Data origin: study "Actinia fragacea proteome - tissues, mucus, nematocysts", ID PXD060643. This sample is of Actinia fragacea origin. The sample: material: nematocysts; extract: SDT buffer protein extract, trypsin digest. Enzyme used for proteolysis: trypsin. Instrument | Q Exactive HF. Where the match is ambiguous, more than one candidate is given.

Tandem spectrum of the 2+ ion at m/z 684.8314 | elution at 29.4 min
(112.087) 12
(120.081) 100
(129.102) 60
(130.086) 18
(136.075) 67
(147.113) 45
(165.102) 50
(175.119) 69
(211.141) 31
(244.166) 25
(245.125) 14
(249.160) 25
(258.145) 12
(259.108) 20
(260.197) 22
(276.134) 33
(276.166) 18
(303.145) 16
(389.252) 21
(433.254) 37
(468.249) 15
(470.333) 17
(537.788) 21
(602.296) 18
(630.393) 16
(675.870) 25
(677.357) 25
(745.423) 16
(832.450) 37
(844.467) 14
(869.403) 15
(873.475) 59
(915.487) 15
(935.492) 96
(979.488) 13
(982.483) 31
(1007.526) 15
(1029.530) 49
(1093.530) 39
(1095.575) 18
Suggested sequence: FQNM(+15.99)SDQIITR
Posterior probability: 99%
Elemental formula: C57H93N17O20S
Calculated monoisotopic mass: 1367.6503 Da
Mass error: -1.5 ppm
Intensity explained: 38%
From protein: Heat shock factor-binding protein 1 (LOC116299072, A0A6P8ICN9)
Protein positions: 35-45
Measured neutral mass: 1367.648 Da
Stretches of unproven order: F1-Q2, Q7-I8
Fragment annotation:
imm(R-NH3): 112.087
imm(F): 120.081
y1: 175.119
b2-NH3: 259.108
b2: 276.134
y2: 276.166
y3: 389.252
y10-H2O++: 602.296
y5: 630.393
y6: 745.423
y7: 832.450
y8-CH4SO: 915.487
y8: 979.488
y9-CH4SO: 1029.530
y9: 1093.530